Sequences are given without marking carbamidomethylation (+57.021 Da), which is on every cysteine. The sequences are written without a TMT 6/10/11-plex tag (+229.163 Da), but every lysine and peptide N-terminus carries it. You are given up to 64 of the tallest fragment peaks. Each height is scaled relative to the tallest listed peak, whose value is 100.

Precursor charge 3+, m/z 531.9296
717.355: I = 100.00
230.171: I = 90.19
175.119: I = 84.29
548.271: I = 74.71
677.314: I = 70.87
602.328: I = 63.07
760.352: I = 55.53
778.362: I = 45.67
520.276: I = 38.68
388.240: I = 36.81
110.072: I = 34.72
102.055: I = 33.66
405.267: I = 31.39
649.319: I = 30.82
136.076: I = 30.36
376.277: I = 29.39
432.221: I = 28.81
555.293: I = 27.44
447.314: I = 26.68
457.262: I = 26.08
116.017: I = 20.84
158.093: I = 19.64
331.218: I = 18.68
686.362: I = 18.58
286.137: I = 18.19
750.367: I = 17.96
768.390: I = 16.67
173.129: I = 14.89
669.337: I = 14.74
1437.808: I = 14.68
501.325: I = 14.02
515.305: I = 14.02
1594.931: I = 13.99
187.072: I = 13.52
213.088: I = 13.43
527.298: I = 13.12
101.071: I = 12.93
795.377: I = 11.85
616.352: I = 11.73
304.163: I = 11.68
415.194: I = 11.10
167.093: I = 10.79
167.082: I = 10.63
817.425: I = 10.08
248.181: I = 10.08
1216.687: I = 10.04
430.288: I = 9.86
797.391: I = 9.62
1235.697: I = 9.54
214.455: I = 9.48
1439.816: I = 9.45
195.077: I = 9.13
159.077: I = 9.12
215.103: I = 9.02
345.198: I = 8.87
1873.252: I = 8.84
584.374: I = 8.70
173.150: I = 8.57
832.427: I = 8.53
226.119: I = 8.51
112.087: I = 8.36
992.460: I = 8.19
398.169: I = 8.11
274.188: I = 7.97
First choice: TGCETVDAVQER, confident
Theoretical neutral mass: 1592.7667 Da
Precursor error: +0.2 ppm
Matched intensity: 61%
Cleavages seen: 10 of 11
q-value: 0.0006
Measured neutral mass: 1592.767 Da
Order not fixed by the main ion series: A8-V9
Fragment ions:
101.071 → imm Q
102.055 → imm E
112.087 → imm R-NH3
158.093 → y1-NH3
159.077 → DA-CO internal
175.119 → y1
187.072 → DA internal
215.103 → VD internal
230.171 → tag ion
304.163 → y2
331.218 → b1
388.240 → b2
415.194 → y3-NH3
432.221 → y3
520.276 → a3
548.271 → b3
602.328 → y5
649.319 → a4
677.314 → b4
717.355 → y6
750.367 → a5
760.352 → b5-H2O
778.362 → b5
797.391 → p++
992.460 → b7

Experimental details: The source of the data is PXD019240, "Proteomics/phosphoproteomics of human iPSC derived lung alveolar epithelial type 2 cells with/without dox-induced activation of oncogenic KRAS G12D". The sample was prepared from Homo sapiens. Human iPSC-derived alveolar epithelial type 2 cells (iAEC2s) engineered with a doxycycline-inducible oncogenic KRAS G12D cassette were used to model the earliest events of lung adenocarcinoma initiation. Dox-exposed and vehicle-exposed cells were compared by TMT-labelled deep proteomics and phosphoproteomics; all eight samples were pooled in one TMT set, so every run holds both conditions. Conditions of this sample: strain: iPSC line with NKX2-1 GFP and SFTPC tdTomato reporters; material: iPSC-derived alveolar epithelial type 2 cells; genotype: doxycycline-inducible KRAS G12D in AAVS1; extract: whole proteome; tmt mix: doxycycline vs vehicle. The protease used was trypsin. Acquisition was done on Q Exactive HF-X. Note that fragments of known charge are reported as if singly charged.